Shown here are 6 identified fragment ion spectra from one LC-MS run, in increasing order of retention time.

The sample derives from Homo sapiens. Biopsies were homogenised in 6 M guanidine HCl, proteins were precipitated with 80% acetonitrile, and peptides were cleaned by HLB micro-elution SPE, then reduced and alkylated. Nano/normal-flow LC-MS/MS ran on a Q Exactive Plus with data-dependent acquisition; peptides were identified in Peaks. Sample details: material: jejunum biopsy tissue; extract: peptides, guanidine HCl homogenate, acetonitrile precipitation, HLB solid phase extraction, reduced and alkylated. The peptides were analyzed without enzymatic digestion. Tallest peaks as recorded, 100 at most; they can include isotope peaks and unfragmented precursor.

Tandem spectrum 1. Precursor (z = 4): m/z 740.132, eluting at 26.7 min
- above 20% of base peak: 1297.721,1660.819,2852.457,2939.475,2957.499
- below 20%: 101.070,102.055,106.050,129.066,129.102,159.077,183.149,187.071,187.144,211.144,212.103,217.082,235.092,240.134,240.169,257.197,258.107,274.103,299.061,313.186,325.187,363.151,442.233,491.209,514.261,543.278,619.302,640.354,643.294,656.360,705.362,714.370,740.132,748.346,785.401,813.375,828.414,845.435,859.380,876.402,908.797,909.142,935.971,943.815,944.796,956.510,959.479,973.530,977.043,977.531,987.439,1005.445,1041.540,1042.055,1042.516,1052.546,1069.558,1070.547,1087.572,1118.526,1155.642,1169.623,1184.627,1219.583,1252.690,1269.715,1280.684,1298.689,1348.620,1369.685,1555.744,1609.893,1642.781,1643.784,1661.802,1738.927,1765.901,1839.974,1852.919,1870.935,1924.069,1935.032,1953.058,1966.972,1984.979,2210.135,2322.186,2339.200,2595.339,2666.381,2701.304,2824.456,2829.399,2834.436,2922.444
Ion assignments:
* 106.050 = y(1)
* 748.346 = y(6)
* 543.278 = b(5)
* 656.360 = b(6)
* 1953.058 = b(16)
* 2210.135 = b(18)
* 1169.623 = b(19)²⁺
* 2595.339 = b(21)
* 908.797 = b(22)³⁺
* 2852.457 = b(23)
* 859.380 = y(7)-H2O
* 1069.558 = y(17)-NH3²⁺
* 785.401 = b(7)-H2O
* 1935.032 = b(16)-H2O
* 2834.436 = b(23)-H2O
* 102.055 = a(1)
* 217.082 = a(2)
* 2824.456 = a(23)
* 740.132 = parent⁴⁺
* 2957.499 = parent
* 101.070 = Q immonium
ID: EDLGKIM[+15.9949]DHVKKEKREKEQQEEKS
ID confidence: 90%
Also possible: none found
Formula: C123H209N37O45S; Order not fixed by the main ion series: E1-K5, M7-E16, K17-E18, Q20-E21

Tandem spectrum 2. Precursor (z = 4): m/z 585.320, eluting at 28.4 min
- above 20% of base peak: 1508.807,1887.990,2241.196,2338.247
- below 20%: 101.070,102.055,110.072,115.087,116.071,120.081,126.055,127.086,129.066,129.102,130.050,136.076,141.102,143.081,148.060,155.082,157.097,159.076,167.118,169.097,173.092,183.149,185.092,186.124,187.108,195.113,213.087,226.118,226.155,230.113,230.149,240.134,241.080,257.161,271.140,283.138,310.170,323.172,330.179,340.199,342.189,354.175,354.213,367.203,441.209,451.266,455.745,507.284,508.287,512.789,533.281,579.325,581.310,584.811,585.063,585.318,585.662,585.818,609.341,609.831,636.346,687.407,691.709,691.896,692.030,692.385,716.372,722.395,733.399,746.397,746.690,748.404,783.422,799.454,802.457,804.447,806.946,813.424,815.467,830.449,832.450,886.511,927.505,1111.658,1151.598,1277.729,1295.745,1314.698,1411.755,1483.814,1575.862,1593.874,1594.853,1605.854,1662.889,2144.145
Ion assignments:
* 722.395 = y(7)
* 1314.698 = y(13)
* 1411.755 = y(14)
* 1508.807 = y(15)
* 1605.854 = y(16)
* 1662.889 = y(17)
* 1887.990 = y(19)
* 691.709 = y(21)³⁺
* 2144.145 = y(22)
* 2241.196 = y(23)
* 195.113 = b(2)
* 323.172 = b(4)
* 451.266 = b(5)
* 733.399 = b(8)
* 367.203 = b(8)²⁺
* 830.449 = b(9)
* 927.505 = b(10)
* 609.831 = b(13)²⁺
* 354.175 = y(4)-H2O
* 746.397 = y(15)-NH3²⁺
* 330.179 = b(7)-NH3²⁺
* 716.372 = b(8)-NH3
* 813.424 = b(9)-NH3
* 455.745 = b(10)-NH3²⁺
* 167.118 = a(2)
* 802.457 = a(9)
* 585.318 = parent⁴⁺
* 2338.247 = parent
* 127.086 = internal GP-CO
* 129.066 = internal AG
* 141.102 = internal PA-CO
* 155.082 = internal GP
* 169.097 = internal PA
* 186.124 = internal GK
* 226.118 = internal PQ
* 226.155 = internal KP
* 257.161 = internal AGK
* 283.138 = internal PQG
* 354.213 = internal KPQ
* 579.325 = internal PAGKPQ
* 101.070 = Q immonium
ID: PPAGKPQGPPPPPQGGRPPRPAQG
ID confidence: 90%
Also possible: none found
Formula: C104H164N34O28; Order not fixed by the main ion series: P6-Q7, Q14-R17, P18-G24

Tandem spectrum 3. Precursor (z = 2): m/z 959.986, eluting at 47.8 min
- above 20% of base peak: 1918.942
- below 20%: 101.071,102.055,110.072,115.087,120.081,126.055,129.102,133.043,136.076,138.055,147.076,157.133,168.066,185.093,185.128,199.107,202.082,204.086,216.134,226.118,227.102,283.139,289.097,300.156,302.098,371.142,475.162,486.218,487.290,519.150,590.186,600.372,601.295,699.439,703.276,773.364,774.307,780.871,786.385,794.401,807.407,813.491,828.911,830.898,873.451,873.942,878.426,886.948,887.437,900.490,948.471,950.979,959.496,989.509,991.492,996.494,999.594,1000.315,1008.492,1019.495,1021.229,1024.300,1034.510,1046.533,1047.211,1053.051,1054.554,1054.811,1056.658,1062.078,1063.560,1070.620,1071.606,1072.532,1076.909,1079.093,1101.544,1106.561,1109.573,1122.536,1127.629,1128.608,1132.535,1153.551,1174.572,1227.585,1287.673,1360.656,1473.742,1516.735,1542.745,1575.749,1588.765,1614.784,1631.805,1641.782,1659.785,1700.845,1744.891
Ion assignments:
* 147.076 = y(2)
* 487.290 = b(4)
* 600.372 = b(5)
* 699.439 = b(6)
* 813.491 = b(7)
* 999.594 = b(9)
* 1070.620 = b(10)
* 1287.673 = b(12)
* 1473.742 = b(14)
* 1588.765 = b(15)
* 886.948 = b(17)²⁺
* 774.307 = y(8)-H2O
* 1542.745 = y(16)-H2O
* 1641.782 = b(16)-H2O
* 878.426 = b(17)-NH3²⁺
* 950.979 = parent-H2O²⁺
* 289.097 = internal AGC[+57.0215]
* 300.156 = internal DAL
* 302.098 = internal ADD
* 133.043 = C(cam) immonium
ID: [+42.0106]-TSKKLVNSVAGC[+57.0215]ADDALAG
ID confidence: 99%
Also possible: none found
Formula: C79H135N23O30S; Order not fixed by the main ion series: T1-K4, S8-V9, G11-C12, A13-D14, A16-L17, A18-G19

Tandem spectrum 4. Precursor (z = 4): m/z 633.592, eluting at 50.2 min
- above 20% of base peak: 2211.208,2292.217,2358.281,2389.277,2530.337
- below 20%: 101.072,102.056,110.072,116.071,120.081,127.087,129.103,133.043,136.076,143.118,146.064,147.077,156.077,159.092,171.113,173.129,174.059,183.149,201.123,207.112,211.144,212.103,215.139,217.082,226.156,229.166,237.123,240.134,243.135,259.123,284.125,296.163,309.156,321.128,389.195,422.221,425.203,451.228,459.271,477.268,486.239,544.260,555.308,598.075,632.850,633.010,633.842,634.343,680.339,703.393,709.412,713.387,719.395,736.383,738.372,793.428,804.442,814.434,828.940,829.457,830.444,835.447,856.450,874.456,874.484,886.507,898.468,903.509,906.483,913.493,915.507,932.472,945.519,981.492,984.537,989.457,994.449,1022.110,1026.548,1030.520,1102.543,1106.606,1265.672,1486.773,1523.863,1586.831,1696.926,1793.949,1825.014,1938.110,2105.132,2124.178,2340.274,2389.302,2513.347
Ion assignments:
* 886.507 = y(8)
* 1696.926 = y(16)
* 1825.014 = y(17)
* 1938.110 = y(18)
* 2124.178 = y(19)
* 2211.208 = y(20)
* 2358.281 = y(21)
* 174.059 = b(1)
* 321.128 = b(2)
* 102.056 = y(1)-H2O
* 201.123 = y(2)-H2O
* 2340.274 = y(21)-H2O
* 1030.520 = b(8)-H2O
* 146.064 = a(1)
* 101.072 = Q immonium
* 120.081 = F immonium
* 159.092 = W immonium
ID: [+42.0106]-MFSWLKRGGARGQQPEAIRTVT
ID confidence: 90%
Also possible: none found
Formula: C111H179N35O31S; Order not fixed by the main ion series: R7-Q14, P15-T22

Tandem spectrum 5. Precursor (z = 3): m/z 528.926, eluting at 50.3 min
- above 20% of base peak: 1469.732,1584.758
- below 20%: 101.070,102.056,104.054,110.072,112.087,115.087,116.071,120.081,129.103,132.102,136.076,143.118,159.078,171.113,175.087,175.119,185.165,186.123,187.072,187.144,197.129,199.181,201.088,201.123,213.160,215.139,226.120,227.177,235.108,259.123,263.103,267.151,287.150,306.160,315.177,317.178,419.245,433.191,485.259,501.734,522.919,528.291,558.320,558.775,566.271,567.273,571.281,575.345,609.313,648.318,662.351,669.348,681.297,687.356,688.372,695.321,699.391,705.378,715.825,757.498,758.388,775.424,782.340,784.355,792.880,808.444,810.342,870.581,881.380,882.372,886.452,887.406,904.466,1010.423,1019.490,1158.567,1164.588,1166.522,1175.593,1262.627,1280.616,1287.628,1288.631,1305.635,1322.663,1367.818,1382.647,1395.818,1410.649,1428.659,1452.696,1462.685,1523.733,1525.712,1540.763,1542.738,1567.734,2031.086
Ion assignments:
* 175.119 = y(1)
* 306.160 = y(2)
* 419.245 = y(3)
* 575.345 = y(4)
* 775.424 = y(6)
* 904.466 = y(7)
* 1019.490 = y(8)
* 1175.593 = y(9)
* 1322.663 = y(10)
* 1469.732 = y(11)
* 263.103 = b(2)
* 566.271 = b(4)
* 681.297 = b(5)
* 810.342 = b(6)
* 881.380 = b(7)
* 1010.423 = b(8)
* 1166.522 = b(9)
* 1410.649 = b(11)
* 558.320 = y(4)-NH3
* 687.356 = y(5)-NH3
* 886.452 = y(7)-H2O
* 501.734 = y(8)-NH3²⁺
* 1158.567 = y(9)-NH3
* 1305.635 = y(10)-NH3
* 1452.696 = y(11)-NH3
* 235.108 = a(2)
* 1382.647 = a(11)
* 522.919 = parent-H2O³⁺
* 792.880 = parent²⁺
* 1584.758 = parent
* 102.056 = E immonium
* 104.054 = M immonium
* 112.087 = R-NH3 immonium
* 120.081 = F immonium
* 567.273 = b(4) 13C
ID: DFFRDEAERIMR
ID confidence: 99%
Also possible: none found
Formula: C68H105N21O21S; Order not fixed by the main ion series: none

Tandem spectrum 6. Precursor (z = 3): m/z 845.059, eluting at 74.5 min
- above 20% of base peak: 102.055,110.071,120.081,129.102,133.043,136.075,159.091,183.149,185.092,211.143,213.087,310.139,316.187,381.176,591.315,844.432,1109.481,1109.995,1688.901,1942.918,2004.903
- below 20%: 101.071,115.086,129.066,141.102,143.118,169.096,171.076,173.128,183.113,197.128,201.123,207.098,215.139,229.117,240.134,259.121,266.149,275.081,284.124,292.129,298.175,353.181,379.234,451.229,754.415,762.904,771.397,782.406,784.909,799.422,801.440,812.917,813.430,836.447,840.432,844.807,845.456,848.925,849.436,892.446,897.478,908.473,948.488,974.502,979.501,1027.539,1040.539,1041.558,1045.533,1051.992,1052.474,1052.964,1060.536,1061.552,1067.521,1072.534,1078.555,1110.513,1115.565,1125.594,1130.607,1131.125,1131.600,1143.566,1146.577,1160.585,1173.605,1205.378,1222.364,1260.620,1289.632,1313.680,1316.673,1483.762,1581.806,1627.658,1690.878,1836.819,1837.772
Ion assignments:
* 316.187 = y(3)
* 213.087 = b(2)
* 310.139 = b(3)
* 381.176 = b(4)
* 591.315 = b(6)
* 801.440 = b(8)
* 762.904 = b(14)²⁺
* 1581.806 = b(15)
* 848.925 = b(16)²⁺
* 892.446 = b(17)²⁺
* 1052.474 = b(19)²⁺
* 1109.481 = b(20)²⁺
* 201.123 = y(2)-H2O
* 298.175 = y(3)-H2O
* 292.129 = b(3)-H2O
* 782.406 = b(15)-H2O²⁺
* 185.092 = a(2)
* 353.181 = a(4)
* 266.149 = internal PPA
* 379.234 = internal PAPL
* 110.071 = H immonium
* 133.043 = C(cam) immonium
* 159.091 = W immonium
ID: DPPAPLPLVIWHGMGDSC[+57.0215]C[+57.0215]NPLS
ID confidence: 99%
Also possible: none found
Formula: C111H169N29O33S3; Order not fixed by the main ion series: D1-P2, P5-L6, P7-L8, V9-M14, P21-S23